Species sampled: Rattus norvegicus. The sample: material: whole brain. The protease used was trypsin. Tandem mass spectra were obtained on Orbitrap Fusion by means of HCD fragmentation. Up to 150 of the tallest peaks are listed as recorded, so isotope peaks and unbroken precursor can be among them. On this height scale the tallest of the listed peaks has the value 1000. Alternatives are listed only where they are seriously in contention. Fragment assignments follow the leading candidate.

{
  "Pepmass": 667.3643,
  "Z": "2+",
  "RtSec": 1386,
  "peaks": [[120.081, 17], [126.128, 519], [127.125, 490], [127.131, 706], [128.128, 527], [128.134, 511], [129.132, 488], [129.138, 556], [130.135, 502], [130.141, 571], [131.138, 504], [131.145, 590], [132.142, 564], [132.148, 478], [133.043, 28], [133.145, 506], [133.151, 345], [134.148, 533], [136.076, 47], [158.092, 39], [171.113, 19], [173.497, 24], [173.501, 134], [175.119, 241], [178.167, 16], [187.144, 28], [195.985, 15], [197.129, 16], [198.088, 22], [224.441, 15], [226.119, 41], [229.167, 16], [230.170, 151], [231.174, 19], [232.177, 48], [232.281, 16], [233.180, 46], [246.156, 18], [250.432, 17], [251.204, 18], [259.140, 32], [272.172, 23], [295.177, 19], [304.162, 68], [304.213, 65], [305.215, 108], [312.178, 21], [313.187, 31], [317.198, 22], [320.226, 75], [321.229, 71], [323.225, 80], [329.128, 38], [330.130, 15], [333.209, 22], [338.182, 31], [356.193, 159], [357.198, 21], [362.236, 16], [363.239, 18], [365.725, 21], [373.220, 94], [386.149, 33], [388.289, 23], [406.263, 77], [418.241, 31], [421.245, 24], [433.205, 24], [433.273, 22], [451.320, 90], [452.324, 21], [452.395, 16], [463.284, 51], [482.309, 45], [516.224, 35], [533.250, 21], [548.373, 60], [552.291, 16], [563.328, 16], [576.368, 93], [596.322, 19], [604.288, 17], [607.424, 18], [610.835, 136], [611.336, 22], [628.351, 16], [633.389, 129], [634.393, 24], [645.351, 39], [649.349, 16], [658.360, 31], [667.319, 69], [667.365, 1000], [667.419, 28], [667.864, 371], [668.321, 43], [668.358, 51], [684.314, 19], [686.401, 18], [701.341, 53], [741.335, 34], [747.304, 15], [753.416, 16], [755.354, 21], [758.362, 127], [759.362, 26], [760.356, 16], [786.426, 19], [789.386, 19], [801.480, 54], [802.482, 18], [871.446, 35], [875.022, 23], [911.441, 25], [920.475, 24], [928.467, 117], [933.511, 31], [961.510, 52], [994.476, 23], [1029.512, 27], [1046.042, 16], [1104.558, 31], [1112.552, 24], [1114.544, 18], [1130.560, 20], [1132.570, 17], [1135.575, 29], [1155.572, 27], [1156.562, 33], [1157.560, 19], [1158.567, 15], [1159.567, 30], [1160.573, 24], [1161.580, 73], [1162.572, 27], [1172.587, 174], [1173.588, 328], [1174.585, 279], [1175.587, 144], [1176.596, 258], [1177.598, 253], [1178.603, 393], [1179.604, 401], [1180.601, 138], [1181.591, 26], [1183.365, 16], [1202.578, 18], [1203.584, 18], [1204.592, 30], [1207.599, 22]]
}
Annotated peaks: 126.128 reporter ion, 127.125 reporter ion, 127.131 reporter ion, 128.128 reporter ion, 128.134 reporter ion, 129.132 reporter ion, 129.138 reporter ion, 130.135 reporter ion, 130.141 reporter ion, 131.138 reporter ion, 131.145 reporter ion, 132.142 reporter ion, 132.148 reporter ion, 133.145 reporter ion, 133.151 reporter ion, 134.148 reporter ion, 158.092 y1-NH3, 175.119 y1, 305.215 whole tag, 362.236 b1, 463.284 b2, 548.373 a3, 576.368 b3, 604.288 y6, 633.389 b4, 634.393 b4 isotope, 658.360 prec-H2O++, 667.365 prec++, 667.864 prec++ isotope, 684.314 y7-NH3, 701.341 y7, 741.335 y8-NH3, 758.362 y8, 759.362 y8 isotope, 871.446 y9
Candidate peptides: {"[TMTpro]-GTLGPM[Oxidation]GAPGR": 0.95}
Mods: a TMTpro tag on the N-terminus and oxidation on M6; Elemental formula: C50[13C]7H97N15[15N]2O17S; Theoretical neutral mass: 1332.7145 Da; Mass error: -0.3 ppm; Intensity explained: 64%; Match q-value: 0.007; Measured neutral mass: 1332.714 Da